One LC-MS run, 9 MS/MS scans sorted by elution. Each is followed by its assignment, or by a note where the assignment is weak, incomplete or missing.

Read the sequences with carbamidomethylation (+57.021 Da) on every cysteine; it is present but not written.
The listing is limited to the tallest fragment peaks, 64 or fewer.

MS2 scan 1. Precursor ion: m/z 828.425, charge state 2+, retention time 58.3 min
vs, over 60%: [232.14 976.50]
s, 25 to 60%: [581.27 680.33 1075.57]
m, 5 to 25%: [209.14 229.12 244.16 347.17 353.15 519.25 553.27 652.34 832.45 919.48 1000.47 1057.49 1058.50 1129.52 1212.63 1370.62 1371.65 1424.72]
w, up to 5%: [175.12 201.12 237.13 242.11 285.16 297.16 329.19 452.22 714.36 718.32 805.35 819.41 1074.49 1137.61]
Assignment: VESQHVGSSILTAN[+0.9840]GR (almost certain)
Residues whose order the peaks leave open: V1-E2, S3-Q4, S9-L11, T12-A13
Labelled peaks: 175.12: y1+ | 232.14: y2+ | 347.17: y3+ | 519.25: y5+ | 832.45: y8+ | 919.48: y9+ | 976.50: y10+ | 1075.57: y11+ | 1212.63: y12+ | 714.36: y14++ | 229.12: b2+ | 581.27: b5+ | 680.33: b6+ | 1424.72: b14+ | 201.12: a2+ | 553.27: a5+ | 652.34: a6+ | 819.41: precursor-H2O++ | 209.14: internal HV-CO | 237.13: internal HV | 353.15: internal SQH | 452.22: internal SQHV

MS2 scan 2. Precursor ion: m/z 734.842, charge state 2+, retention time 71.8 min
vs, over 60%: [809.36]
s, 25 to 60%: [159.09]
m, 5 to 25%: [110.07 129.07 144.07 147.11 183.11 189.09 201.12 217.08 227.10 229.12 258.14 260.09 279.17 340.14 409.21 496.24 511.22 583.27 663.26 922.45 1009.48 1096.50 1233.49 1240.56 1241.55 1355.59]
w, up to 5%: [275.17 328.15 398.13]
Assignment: LDGSSSLPESSFDK (almost certain)
Peptide ends: one end was not made by the enzyme
Residues whose order the peaks leave open: G3-S4, P8-E9, F12-D13
Labelled peaks: 147.11: y1+ | 409.21: y3+ | 496.24: y4+ | 583.27: y5+ | 809.36: y7+ | 922.45: y8+ | 1009.48: y9+ | 1096.50: y10+ | 1240.56: y12+ | 1355.59: y13+ | 229.12: b2+ | 201.12: a2+ | 258.14: a3+ | 189.09: internal ES-CO | 217.08: internal ES | 227.10: internal PE | 260.09: internal DGS | 663.26: internal PESSFD

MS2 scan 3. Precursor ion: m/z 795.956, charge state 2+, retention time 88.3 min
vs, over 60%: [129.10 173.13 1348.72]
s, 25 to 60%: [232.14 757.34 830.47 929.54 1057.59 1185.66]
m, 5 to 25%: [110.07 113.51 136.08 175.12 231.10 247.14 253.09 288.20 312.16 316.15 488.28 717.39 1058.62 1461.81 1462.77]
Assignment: KLYQQVLTQAELR picked at isotope +1 (almost certain)
Residues whose order the peaks leave open: T8-E11
Labelled peaks: 175.12: y1+ | 288.20: y2+ | 717.39: y6+ | 830.47: y7+ | 929.54: y8+ | 1057.59: y9+ | 1185.66: y10+ | 1348.72: y11+ | 1461.81: y12+ | 136.08: imm(Y)

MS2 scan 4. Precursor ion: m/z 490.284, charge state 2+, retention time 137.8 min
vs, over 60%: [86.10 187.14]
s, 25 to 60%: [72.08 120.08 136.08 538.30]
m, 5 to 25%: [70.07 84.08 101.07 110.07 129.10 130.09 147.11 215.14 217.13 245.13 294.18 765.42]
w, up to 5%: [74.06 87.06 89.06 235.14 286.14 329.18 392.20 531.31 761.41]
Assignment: TINLPFFK (almost certain)
Peptide ends: one end was not made by the enzyme
Residues whose order the peaks leave open: T1-I2, P5-F6
Labelled peaks: 147.11: y1+ | 294.18: y2+ | 538.30: y4+ | 765.42: y6+ | 215.14: b2+ | 329.18: b3+ | 129.10: y1-H2O+ | 130.09: y1-NH3+ | 74.06: a1+ | 187.14: a2+ | 217.13: internal PF-CO | 245.13: internal PF | 392.20: internal PFF | 70.07: imm(P) | 84.08: imm(K-NH3) | 86.10: imm(L/I) | 87.06: imm(N) | 120.08: imm(F)

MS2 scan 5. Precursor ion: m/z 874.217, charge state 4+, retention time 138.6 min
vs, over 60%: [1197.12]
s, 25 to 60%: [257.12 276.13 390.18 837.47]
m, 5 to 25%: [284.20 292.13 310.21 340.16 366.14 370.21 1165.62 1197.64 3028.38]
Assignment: FQNAALLTLQPNQVPREESPVSHVYLEVVSK picked at isotope +1 (about even)
Labelled peaks: 837.47: y7+ | 1197.12: y21++ | 276.13: b2+ | 390.18: b3+ | 1197.64: b11+ | 257.12: internal NAA | 340.16: internal QPN | 370.21: internal NAAL

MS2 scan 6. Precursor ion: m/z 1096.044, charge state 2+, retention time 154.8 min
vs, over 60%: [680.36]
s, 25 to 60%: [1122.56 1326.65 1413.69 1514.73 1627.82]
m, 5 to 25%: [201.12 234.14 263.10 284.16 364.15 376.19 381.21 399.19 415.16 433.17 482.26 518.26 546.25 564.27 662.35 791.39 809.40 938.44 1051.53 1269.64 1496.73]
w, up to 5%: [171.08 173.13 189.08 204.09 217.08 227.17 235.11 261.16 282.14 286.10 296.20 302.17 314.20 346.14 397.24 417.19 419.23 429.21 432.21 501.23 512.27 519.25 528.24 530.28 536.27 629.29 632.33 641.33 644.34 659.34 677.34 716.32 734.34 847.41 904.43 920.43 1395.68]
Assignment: FDTSLLTSGFALEEPTTFSK (almost certain)
Peptide ends: one end was not made by the enzyme
Residues whose order the peaks leave open: F1-D2, S4-L5, P15-T16, S19-K20
Labelled peaks: 234.14: y2+ | 381.21: y3+ | 482.26: y4+ | 680.36: y6+ | 809.40: y7+ | 938.44: y8+ | 1051.53: y9+ | 1122.56: y10+ | 1269.64: y11+ | 1326.65: y12+ | 1413.69: y13+ | 1514.73: y14+ | 1627.82: y15+ | 263.10: b2+ | 364.15: b3+ | 564.27: b5+ | 677.34: b6+ | 662.35: y6-H2O+ | 791.39: y7-H2O+ | 920.43: y8-H2O+ | 1395.68: y13-H2O+ | 1496.73: y14-H2O+ | 346.14: b3-H2O+ | 433.17: b4-H2O+ | 546.25: b5-H2O+ | 659.34: b6-H2O+ | 904.43: b9-H2O+ | 235.11: a2+ | 536.27: a5+ | 171.08: internal TS-H2O | 173.13: internal SL-CO | 189.08: internal TS | 201.12: internal SL | 217.08: internal DT | 227.17: internal LL | 284.16: internal TSL-H2O | 302.17: internal TSL | 417.19: internal DTSL

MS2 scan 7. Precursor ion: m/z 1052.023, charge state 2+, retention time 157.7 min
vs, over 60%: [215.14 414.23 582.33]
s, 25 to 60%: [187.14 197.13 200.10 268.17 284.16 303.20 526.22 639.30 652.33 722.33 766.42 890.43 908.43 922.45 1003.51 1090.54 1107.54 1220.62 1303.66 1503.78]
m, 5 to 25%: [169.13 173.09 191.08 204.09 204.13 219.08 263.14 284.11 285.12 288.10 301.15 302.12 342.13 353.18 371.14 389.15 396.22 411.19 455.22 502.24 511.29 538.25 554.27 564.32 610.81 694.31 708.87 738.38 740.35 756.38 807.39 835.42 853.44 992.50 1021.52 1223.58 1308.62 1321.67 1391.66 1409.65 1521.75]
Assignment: LTAQPAPSPEDLTLSMSTIM (almost certain)
Peptide ends: one end was not made by the enzyme
Residues whose order the peaks leave open: L1-T2, A3-Q4, P7-S8, P9-E10, L14-T18, I19-M20
Labelled peaks: 263.14: y2+ | 215.14: b2+ | 414.23: b4+ | 511.29: b5+ | 582.33: b6+ | 766.42: b8+ | 992.50: b10+ | 1107.54: b11+ | 1220.62: b12+ | 1321.67: b13+ | 197.13: b2-H2O+ | 268.17: b3-H2O+ | 396.22: b4-H2O+ | 564.32: b6-H2O+ | 1303.66: b13-H2O+ | 1503.78: b15-H2O+ | 187.14: a2+ | 173.09: internal TA | 191.08: internal SM-CO | 200.10: internal AQ | 219.08: internal SM | 301.15: internal TAQ | 342.13: internal PED | 353.18: internal PAPS | 411.19: internal PSPE | 526.22: internal PSPED | 639.30: internal PSPEDL

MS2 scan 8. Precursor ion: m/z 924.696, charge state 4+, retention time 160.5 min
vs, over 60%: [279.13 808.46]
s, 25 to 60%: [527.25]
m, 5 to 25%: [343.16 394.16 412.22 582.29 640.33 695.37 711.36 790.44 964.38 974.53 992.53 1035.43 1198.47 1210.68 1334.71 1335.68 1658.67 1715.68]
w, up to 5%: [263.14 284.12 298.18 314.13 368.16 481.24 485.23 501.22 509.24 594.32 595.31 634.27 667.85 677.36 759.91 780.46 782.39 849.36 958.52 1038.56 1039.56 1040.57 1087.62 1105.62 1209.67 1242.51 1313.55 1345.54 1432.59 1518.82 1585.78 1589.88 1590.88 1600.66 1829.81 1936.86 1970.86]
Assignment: TITHELLPSINDIAAIGPESFYATNDHYFADPY (highly likely)
Peptide ends: one end was not made by the enzyme
Residues whose order the peaks leave open: T1-E5, P8-S9, N11-D12, I13-A14, I16-Y22, T24-A30, P32-Y33
Labelled peaks: 279.13: y2+ | 394.16: y3+ | 1242.51: y10+ | 1313.55: y11+ | 582.29: b5+ | 695.37: b6+ | 808.46: b7+ | 992.53: b9+ | 1105.62: b10+ | 1334.71: b12+ | 667.85: b12++ | 1518.82: b14+ | 759.91: b14++ | 1589.88: b15+ | 298.18: b3-H2O+ | 677.36: b6-H2O+ | 790.44: b7-H2O+ | 974.53: b9-H2O+ | 1087.62: b10-H2O+ | 780.46: a7+ | 284.12: internal GPE | 314.13: internal PES | 343.16: internal IND | 368.16: internal THE | 412.22: internal PSIN | 481.24: internal ITHE | 527.25: internal PSIND | 640.33: internal PSINDI | 1590.88: b15+ M+1

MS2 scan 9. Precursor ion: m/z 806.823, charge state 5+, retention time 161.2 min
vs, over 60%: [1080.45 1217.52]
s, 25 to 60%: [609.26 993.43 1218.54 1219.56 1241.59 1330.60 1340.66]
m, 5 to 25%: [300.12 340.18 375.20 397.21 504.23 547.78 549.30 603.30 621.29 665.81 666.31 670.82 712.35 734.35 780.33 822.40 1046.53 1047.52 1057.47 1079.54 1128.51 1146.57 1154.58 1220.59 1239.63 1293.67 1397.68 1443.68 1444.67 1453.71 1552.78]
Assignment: VLMEGVRPSNADALVGKSLYVSVTVILHSGSDMVEAER picked at isotope +1 (highly likely)
Residues whose order the peaks leave open: V1-A11, D12-A13, G16-K17, S18-L19, Y20-V23, T24-V25, G30-D32, A36-R38
Labelled peaks: 375.20: y3+ | 504.23: y4+ | 603.30: y5+ | 734.35: y6+ | 993.43: y9+ | 1080.45: y10+ | 1217.52: y11+ | 609.26: y11++ | 1330.60: y12+ | 665.81: y12++ | 1443.68: y13+ | 822.40: y15++ | 1046.53: y19++ | 1146.57: y21++ | 1154.58: b11+ | 1340.66: b13+ | 670.82: b13++ | 1453.71: b14+ | 1552.78: b15+

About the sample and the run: Proteins were subjected to digestion with trypsin. For these measurements the instrument was Q Exactive Plus.